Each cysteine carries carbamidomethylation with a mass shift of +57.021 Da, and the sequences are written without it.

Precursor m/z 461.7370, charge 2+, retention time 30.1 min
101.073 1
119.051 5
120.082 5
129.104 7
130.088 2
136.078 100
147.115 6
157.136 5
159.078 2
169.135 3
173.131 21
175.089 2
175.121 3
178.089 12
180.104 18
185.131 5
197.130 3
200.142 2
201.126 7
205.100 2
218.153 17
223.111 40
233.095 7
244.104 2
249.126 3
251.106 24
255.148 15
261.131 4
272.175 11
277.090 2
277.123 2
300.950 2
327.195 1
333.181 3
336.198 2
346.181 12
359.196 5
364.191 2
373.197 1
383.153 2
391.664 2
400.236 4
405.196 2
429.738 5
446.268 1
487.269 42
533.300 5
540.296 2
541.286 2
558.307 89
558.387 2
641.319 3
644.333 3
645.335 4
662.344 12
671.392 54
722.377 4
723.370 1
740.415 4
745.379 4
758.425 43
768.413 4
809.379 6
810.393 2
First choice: LM(ox)ESLDAK 0.90
Formula: C38H67N9O15S
Theoretical neutral mass: 921.4477 Da
Precursor mass error: +12.7 ppm
Residues the ladder does not order: none
Fragment ions: 129.10 (y1-H2O), 130.09 (y1-NH3), 147.12 (y1), 197.13 (b2-CH4SO), 200.14 (y2-H2O), 201.13 (y2-NH3), 218.15 (y2), 261.13 (b2), 333.18 (y3), 373.20 (y7-CH4SO^2), 405.20 (y7^2), 429.74 (precursor-CH4SO^2), 446.27 (y4), 533.30 (y5), 641.32 (b6-CH4SO), 644.33 (y6-H2O), 662.34 (y6), 745.38 (y7-CH4SO), 809.38 (y7)

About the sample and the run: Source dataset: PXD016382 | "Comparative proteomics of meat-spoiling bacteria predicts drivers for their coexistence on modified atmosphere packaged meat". Sample details: material: bacterial cells; medium: meat simulation medium; time: exponential growth phase. enzyme=trypsin. How were the spectra acquired? On Q Exactive HF-X, using HCD.